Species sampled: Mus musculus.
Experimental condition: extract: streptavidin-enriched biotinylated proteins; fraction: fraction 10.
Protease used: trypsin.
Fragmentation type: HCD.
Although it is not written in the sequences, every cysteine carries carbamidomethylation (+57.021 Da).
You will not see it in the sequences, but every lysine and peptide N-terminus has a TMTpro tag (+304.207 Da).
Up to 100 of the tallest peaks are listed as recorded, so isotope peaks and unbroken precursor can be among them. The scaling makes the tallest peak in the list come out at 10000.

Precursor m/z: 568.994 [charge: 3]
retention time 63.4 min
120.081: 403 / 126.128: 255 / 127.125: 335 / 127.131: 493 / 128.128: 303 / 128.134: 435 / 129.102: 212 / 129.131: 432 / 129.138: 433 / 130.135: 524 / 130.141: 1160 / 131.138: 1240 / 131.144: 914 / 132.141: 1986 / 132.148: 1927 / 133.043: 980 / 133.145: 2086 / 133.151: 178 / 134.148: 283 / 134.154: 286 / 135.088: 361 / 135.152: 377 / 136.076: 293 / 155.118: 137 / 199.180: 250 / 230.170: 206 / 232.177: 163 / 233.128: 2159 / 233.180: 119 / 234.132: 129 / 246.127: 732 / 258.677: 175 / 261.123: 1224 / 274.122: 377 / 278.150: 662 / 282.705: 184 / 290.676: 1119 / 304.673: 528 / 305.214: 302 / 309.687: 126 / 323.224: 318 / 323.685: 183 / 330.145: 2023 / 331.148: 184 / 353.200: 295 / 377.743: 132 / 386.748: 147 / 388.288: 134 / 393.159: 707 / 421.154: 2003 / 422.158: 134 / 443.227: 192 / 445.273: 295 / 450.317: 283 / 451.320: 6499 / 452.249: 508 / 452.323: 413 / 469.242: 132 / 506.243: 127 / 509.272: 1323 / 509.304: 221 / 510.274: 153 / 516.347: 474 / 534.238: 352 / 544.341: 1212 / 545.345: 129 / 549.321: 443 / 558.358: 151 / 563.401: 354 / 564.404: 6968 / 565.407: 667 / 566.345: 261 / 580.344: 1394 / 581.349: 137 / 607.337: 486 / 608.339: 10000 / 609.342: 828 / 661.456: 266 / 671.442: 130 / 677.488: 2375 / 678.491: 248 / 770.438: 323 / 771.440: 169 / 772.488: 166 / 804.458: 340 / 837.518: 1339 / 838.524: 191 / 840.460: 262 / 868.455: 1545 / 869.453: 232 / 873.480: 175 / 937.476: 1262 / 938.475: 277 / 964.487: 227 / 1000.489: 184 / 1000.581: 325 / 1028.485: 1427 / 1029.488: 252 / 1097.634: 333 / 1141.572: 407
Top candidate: M[Oxidation]GVPYCIIK (99%)
PTMs: oxidation on M1
Elemental formula: C65[13C]14H131N13[15N]4O19S2
Monoisotopic mass: 1703.9600 Da
Intensity explained: 82%
Order not shown by the fragments: none
Annotation: y1 451.320 | y2 564.404 | y2²⁺ 282.705 | y3 677.488 | y4 837.518 | y5 1000.581 | y6 1097.634 | y6²⁺ 549.321 | b1 452.249 | b2 509.272 | b3 608.339 | b5 868.455 | b6 1028.485 | b7 1141.572 | b2-CH4SO 445.273 | b3-CH4SO 544.341 | b5-CH4SO 804.458 | b6-CH4SO 964.487 | a3 580.344 | a5 840.460 | a6 1000.489 | internal-PY-CO 233.128 | internal-CI-CO 246.127 | internal-PY 261.123 | internal-CI 274.122 | internal-PYC 421.154 | internal-PYCI 534.238 | immonium C(cam) 133.043 | immonium Y 136.076 | cleaved tag 305.214 | reporter ion 126.128 | reporter ion 127.125 | reporter ion 127.131 | reporter ion 128.128 | reporter ion 128.134 | reporter ion 129.131 | reporter ion 129.138 | reporter ion 130.135 | reporter ion 130.141 | reporter ion 131.138 | reporter ion 131.144 | reporter ion 132.141 | reporter ion 132.148 | reporter ion 133.145 | reporter ion 133.151 | reporter ion 134.148 | reporter ion 134.154 | reporter ion 135.152 | internal-PY-CO iso1 234.132 | internal-PYC iso1 422.158 | y1 iso1 452.323 | b2 iso1 510.274 | b3-CH4SO iso1 545.345 | y2 iso1 565.407 | a3 iso1 581.349 | b3 iso1 609.342 | y3 iso1 678.491 | y4 iso1 838.524 | b5 iso1 869.453 | b6 iso1 1029.488